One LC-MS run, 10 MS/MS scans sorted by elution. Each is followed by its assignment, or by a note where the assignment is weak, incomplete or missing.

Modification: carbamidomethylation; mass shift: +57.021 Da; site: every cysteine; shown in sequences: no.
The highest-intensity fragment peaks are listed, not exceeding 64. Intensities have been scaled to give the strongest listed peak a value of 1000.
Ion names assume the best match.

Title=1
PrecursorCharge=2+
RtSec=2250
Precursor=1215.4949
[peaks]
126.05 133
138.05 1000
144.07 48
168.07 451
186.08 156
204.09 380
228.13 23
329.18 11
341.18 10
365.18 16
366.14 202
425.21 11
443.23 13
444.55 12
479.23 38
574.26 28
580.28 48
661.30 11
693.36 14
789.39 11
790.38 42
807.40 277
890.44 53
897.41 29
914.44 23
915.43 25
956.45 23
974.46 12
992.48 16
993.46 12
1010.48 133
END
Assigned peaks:
365.18 y3
479.23 y4
580.28 y5
693.36 y6
228.13 b2
329.18 b3
443.23 b4
574.26 b5
661.30 b6
425.21 b4-H2O
138.05 HexNAc fragment oxonium
144.07 HexNAc fragment oxonium
168.07 HexNAc-2H2O oxonium
186.08 HexNAc-H2O oxonium
204.09 HexNAc oxonium
366.14 HexHexNAc oxonium
807.40 Y0
1010.48 Y1
Assignment: NLTNMSK + an N-glycan of composition HexNAc4Hex5 (+1622.582 Da) (site open) (90%)
Observed mass: 2428.975 Da

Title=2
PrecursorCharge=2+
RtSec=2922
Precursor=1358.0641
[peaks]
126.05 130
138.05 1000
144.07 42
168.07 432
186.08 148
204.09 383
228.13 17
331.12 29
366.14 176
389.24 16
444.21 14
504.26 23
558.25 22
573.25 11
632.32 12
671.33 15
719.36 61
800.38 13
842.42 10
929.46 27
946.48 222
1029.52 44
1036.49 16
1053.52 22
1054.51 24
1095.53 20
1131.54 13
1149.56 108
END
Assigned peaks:
389.24 y3
504.26 y4
632.32 y5
719.36 y6
228.13 b2
558.25 b5
671.33 b6
800.38 b7
138.05 HexNAc fragment oxonium
144.07 HexNAc fragment oxonium
168.07 HexNAc-2H2O oxonium
186.08 HexNAc-H2O oxonium
204.09 HexNAc oxonium
366.14 HexHexNAc oxonium
946.48 Y0
1149.56 Y1
331.12 internal SQD
444.21 internal ISQD
Assignment: NISQDLEK plus an N-glycan near 1769 Da; its composition is open (90%)
Observed mass: 2714.114 Da

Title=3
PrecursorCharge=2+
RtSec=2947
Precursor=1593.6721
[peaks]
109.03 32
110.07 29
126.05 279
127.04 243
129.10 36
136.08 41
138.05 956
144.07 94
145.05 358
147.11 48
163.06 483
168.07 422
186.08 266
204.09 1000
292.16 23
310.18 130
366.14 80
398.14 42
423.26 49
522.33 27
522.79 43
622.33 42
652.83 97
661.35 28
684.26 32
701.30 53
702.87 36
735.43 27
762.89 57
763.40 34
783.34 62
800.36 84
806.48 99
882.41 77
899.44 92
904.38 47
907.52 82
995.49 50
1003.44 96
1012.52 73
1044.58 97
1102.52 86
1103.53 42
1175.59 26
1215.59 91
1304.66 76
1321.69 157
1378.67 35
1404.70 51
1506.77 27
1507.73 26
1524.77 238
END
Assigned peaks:
147.11 y1
310.18 y2
423.26 y3
522.33 y4
806.48 y7
907.52 y8
1044.58 y9
522.79 y9^2+
701.30 b6
800.36 b7
899.44 b8
1012.52 b9
129.10 y1-H2O
292.16 y2-H2O
398.14 b3-NH3
684.26 b6-NH3
783.34 b7-NH3
882.41 b8-NH3
995.49 b9-NH3
138.05 HexNAc fragment oxonium
144.07 HexNAc fragment oxonium
168.07 HexNAc-2H2O oxonium
186.08 HexNAc-H2O oxonium
204.09 HexNAc oxonium
366.14 HexHexNAc oxonium
661.35 Y0^2+
762.89 Y1^2+
1321.69 Y0
1524.77 Y1
110.07 H immonium
136.08 Y immonium
Assignment: YN[+1864.6342]HTGQVVIYK (90%)
Source protein: Integrin alpha-1 (Itga1, Q3V3R4) | Taxon: Mus musculus | Observed mass: 3185.330 Da | Order not fixed by the main ion series: Y1-N2, G5-Q6

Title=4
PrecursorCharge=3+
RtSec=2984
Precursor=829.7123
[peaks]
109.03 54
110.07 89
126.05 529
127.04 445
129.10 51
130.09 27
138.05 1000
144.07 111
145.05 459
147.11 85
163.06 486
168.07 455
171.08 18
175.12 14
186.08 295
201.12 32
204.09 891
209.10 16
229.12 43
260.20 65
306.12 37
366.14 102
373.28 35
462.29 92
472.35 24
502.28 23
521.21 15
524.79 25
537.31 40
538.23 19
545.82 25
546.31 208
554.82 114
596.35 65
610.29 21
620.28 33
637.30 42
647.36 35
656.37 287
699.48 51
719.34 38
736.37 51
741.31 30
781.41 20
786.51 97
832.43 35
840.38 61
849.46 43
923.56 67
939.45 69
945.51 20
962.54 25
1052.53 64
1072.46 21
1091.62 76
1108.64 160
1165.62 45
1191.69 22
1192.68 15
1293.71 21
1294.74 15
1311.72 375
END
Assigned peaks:
147.11 y1
260.20 y2
373.28 y3
472.35 y4
699.48 y7
786.51 y8
923.56 y9
462.29 y9^2+
538.23 b6
637.30 b7
736.37 b8
849.46 b9
962.54 b10
129.10 y1-H2O
130.09 y1-NH3
306.12 b3-NH3
521.21 b6-NH3
620.28 b7-NH3
719.34 b8-NH3
832.43 b9-NH3
945.51 b10-NH3
138.05 HexNAc fragment oxonium
144.07 HexNAc fragment oxonium
168.07 HexNAc-2H2O oxonium
186.08 HexNAc-H2O oxonium
204.09 HexNAc oxonium
366.14 HexHexNAc oxonium
554.82 Y0^2+
656.37 Y1^2+
1108.64 Y0
1311.72 Y1
110.07 H immonium
Assignment: AN[+1378.4757]HSGAVVLLK (90%)
Source protein: Integrin alpha-6 (Itga6, Q61739) | Taxon: Mus musculus | Observed mass: 2486.115 Da | Order not fixed by the main ion series: A1-N2, G5-A6

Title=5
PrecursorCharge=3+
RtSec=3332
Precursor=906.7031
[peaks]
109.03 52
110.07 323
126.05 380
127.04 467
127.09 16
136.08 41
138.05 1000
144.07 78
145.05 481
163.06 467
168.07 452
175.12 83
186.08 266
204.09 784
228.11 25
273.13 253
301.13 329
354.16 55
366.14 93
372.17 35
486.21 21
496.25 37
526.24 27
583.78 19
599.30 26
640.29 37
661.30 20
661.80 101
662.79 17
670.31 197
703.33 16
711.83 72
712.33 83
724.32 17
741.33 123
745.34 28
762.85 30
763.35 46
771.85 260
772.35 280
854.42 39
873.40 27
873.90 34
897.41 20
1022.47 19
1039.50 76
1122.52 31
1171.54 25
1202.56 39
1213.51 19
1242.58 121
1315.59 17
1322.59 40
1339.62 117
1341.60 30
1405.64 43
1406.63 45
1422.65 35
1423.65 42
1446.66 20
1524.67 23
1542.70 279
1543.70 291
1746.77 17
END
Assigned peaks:
175.12 y1
526.24 y4
640.29 y5
741.33 y6
854.42 y7
1039.50 y9
1202.56 y10
301.13 b2
372.17 b3
486.21 b4
599.30 b5
1022.47 y9-NH3
354.16 b3-H2O
273.13 a2
138.05 HexNAc fragment oxonium
144.07 HexNAc fragment oxonium
168.07 HexNAc-2H2O oxonium
186.08 HexNAc-H2O oxonium
204.09 HexNAc oxonium
366.14 HexHexNAc oxonium
670.31 Y0^2+
771.85 Y1^2+
873.40 Y2^2+
1339.62 Y0
1542.70 Y1
110.07 H immonium
136.08 Y immonium
772.35 Y1^2+ M+1
873.90 Y2^2+ M+1
1543.70 Y1 M+1
Assignment: HYAN[+1378.4757]ITNGMYR (90%)
Source protein: N-fatty-acyl-amino acid synthase/hydrolase PM20D1 (Pm20d1, Q8C165) | Taxon: Mus musculus | Observed mass: 2717.087 Da | Order not fixed by the main ion series: G8-Y10

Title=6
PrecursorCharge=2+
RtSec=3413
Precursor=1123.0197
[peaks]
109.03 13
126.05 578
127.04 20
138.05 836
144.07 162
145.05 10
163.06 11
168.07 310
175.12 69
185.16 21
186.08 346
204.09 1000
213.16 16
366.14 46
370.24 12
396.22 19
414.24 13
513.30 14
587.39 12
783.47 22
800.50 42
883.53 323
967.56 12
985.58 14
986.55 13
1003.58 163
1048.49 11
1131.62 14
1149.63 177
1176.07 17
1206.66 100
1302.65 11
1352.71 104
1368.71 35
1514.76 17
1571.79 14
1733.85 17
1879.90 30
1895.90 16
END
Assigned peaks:
175.12 y1
587.39 y5
414.24 b4
513.30 b5
370.24 y3-NH3
396.22 b4-H2O
138.05 HexNAc fragment oxonium
144.07 HexNAc fragment oxonium
168.07 HexNAc-2H2O oxonium
186.08 HexNAc-H2O oxonium
204.09 HexNAc oxonium
366.14 HexHexNAc oxonium
800.50 Y0
1003.58 Y1
1149.63 Y1+Fuc
1206.66 Y2
1352.71 Y2+Fuc
1368.71 Y3
185.16 internal VL-CO
213.16 internal VL
Assignment: N[+1444.5339]VTVVLR (90%)
Source protein: Lysosome-associated membrane glycoprotein 1 (Lamp1, P11438) | Taxon: Mus musculus | Observed mass: 2244.025 Da | Order not fixed by the main ion series: N1-V2, T3-V4

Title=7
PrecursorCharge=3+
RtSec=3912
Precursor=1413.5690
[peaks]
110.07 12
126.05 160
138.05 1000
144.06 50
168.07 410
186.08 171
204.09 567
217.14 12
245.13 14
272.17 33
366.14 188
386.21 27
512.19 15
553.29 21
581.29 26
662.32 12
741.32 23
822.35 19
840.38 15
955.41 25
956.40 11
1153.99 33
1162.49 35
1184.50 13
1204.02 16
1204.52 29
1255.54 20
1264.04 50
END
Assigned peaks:
272.17 y2
386.21 y3
662.32 y5
822.35 y6
1184.50 y9
245.13 b2
581.29 b5
741.32 b6
840.38 b7
955.41 b8
217.14 a2
553.29 a5
138.05 HexNAc fragment oxonium
144.06 HexNAc fragment oxonium
168.07 HexNAc-2H2O oxonium
186.08 HexNAc-H2O oxonium
204.09 HexNAc oxonium
366.14 HexHexNAc oxonium
512.19 HexHexNAcFuc oxonium
1162.49 Y0^2+
1264.04 Y1^2+
110.07 H immonium
Assignment: MLAQHCVDANNTFCFENPR plus an N-glycan near 1915 Da; its composition is open (90%)
Observed mass: 4237.685 Da

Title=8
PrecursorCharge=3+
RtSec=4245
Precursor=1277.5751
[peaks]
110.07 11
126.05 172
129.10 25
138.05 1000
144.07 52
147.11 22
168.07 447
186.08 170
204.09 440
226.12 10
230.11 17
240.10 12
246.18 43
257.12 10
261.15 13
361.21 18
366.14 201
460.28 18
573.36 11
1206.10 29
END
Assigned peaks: nothing assigned
Assignment: no peptide assigned
Observed mass: 3829.703 Da

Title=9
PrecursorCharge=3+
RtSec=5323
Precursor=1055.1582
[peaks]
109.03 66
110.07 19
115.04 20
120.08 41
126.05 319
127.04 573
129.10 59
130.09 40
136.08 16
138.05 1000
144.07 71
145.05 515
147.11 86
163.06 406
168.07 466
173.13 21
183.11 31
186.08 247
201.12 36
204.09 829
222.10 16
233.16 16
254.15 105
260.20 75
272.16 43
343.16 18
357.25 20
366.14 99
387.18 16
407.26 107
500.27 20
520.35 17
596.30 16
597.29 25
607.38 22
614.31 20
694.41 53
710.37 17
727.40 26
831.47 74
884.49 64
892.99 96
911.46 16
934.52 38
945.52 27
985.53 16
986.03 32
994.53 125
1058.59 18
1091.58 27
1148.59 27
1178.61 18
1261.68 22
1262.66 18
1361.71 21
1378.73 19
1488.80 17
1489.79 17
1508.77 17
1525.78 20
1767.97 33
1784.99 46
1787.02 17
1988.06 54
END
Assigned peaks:
147.11 y1
260.20 y2
407.26 y3
520.35 y4
607.38 y5
694.41 y6
831.47 y7
945.52 y8
1058.59 y9
201.12 b2
272.16 b3
500.27 b5
614.31 b6
727.40 b7
1091.58 b10
1178.61 b11
1378.73 b13
1525.78 b14
129.10 y1-H2O
130.09 y1-NH3
183.11 b2-H2O
254.15 b3-H2O
596.30 b6-H2O
597.29 b6-NH3
710.37 b7-NH3
1361.71 b13-NH3
1508.77 b14-NH3
173.13 a2
138.05 HexNAc fragment oxonium
144.07 HexNAc fragment oxonium
168.07 HexNAc-2H2O oxonium
186.08 HexNAc-H2O oxonium
204.09 HexNAc oxonium
366.14 HexHexNAc oxonium
892.99 Y0^2+
994.53 Y1^2+
1784.99 Y0
1988.06 Y1
343.16 internal LDN
387.18 internal SALD
110.07 H immonium
120.08 F immonium
Assignment: LSALDNLLN[+1378.4757]HSSIFLK (90%)
Source protein: Hypoxia up-regulated protein 1 (Hyou1, Q9JKR6) | Taxon: Mus musculus | Observed mass: 3162.453 Da | Order not fixed by the main ion series: L1-S2, L4-D5

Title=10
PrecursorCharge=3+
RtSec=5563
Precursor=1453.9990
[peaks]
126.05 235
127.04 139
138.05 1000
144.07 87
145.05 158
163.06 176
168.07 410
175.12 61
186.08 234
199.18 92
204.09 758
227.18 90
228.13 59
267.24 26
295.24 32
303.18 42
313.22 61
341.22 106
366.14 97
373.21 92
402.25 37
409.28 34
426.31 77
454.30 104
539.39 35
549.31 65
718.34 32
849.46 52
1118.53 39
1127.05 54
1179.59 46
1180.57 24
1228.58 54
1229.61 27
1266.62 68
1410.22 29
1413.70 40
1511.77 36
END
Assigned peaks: nothing assigned
Assignment: not identified
Observed mass: 4358.975 Da

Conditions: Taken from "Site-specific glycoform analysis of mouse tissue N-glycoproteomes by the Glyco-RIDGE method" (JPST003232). organism=Mus musculus. Recorded for this sample: material: kidney. Proteins were digested with trypsin. The spectra were recorded on LTQ Orbitrap Velos.